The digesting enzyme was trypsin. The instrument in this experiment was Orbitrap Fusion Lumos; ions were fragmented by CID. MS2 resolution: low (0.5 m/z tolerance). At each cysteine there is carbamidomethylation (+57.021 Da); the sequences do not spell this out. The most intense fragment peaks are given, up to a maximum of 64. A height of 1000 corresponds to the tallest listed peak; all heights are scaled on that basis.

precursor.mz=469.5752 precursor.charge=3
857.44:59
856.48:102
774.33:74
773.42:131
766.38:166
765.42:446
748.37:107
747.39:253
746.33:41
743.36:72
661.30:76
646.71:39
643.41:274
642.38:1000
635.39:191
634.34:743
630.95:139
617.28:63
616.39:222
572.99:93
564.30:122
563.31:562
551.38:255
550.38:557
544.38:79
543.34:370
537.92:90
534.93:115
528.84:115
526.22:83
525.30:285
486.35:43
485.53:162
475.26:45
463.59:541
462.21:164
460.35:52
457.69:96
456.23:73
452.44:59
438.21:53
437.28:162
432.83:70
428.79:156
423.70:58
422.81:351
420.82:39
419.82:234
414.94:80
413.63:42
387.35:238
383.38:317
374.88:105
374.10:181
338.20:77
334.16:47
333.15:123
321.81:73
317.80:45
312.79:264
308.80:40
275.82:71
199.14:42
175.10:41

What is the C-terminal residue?
That is lysine (K).

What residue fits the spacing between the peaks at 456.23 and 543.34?
Here the gap is 87.11, a match for serine (S) with its residue mass of 87.03.

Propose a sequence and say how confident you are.
RGELSVMATEWK
Confidence: 99%

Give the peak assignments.
312.79: b6-H2O++
317.80: y5++
321.81: b6++
333.15: y2
383.38: y6++
387.35: b7++
422.81: b8++
432.83: y7++
456.23: b4
462.21: y3
463.59: precursor-H2O+++
525.30: b5-H2O
526.22: b5-H2O iso1
528.84: b10-H2O++
537.92: b10++
543.34: b5
544.38: b5 iso1
563.31: y4
564.30: y4 iso1
630.95: b11++
634.34: y5
635.39: y5 iso1
642.38: b6
643.41: b6 iso1
747.39: y6-H2O
748.37: y6-H2O iso1
765.42: y6
766.38: y6 iso1
773.42: b7
774.33: b7 iso1